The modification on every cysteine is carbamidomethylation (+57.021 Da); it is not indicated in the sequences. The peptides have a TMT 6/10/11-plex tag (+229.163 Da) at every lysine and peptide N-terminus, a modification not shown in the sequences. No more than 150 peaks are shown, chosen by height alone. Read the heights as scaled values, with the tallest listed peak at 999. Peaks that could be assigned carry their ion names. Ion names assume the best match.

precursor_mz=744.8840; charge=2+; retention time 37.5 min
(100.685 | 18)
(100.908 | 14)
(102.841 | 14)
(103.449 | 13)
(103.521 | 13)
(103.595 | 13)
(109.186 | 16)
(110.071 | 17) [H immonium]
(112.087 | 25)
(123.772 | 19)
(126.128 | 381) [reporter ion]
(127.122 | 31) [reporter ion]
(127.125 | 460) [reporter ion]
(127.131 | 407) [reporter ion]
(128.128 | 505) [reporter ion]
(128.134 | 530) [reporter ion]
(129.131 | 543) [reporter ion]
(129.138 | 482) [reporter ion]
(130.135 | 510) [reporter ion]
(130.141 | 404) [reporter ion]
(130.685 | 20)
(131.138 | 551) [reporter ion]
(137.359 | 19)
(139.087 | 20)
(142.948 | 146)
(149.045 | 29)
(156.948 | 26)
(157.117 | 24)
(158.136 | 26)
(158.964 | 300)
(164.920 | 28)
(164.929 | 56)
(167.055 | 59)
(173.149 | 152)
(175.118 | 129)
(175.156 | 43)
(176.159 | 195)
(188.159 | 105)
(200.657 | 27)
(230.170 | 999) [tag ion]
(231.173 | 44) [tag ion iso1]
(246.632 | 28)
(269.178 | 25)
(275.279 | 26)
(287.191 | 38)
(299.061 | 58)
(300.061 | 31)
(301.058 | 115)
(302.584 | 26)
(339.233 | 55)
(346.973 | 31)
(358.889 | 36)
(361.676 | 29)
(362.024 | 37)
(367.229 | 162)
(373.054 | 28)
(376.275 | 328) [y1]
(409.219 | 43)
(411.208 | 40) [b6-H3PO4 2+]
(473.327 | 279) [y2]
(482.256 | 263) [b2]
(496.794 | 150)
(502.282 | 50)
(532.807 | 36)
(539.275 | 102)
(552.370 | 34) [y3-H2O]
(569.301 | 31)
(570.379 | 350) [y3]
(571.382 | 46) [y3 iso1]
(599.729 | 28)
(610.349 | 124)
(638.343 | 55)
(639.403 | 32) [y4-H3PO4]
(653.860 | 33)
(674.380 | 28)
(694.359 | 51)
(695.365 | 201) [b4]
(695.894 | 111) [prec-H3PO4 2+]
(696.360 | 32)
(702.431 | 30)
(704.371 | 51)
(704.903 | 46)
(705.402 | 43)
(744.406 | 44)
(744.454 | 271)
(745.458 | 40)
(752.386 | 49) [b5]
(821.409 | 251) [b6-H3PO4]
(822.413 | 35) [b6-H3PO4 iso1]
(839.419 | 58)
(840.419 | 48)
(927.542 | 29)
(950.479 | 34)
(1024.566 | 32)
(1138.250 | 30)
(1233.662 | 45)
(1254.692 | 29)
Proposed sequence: DHNVGS(ph)PPK
How sure: more likely than not
Runners-up: HDNVGS(ph)PPK [less likely]
These differ by one swap of neighbours.

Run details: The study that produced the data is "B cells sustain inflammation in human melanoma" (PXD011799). The biological source of the sample is Homo sapiens. Experimental condition: material: EBV-immortalized B cells (peripheral blood and tumor-associated); extract: TiO2 phosphopeptide enrichment; fraction: 9. Enzymatic digestion was performed using trypsin. The instrument was Orbitrap Fusion Lumos, and the fragmentation method was HCD.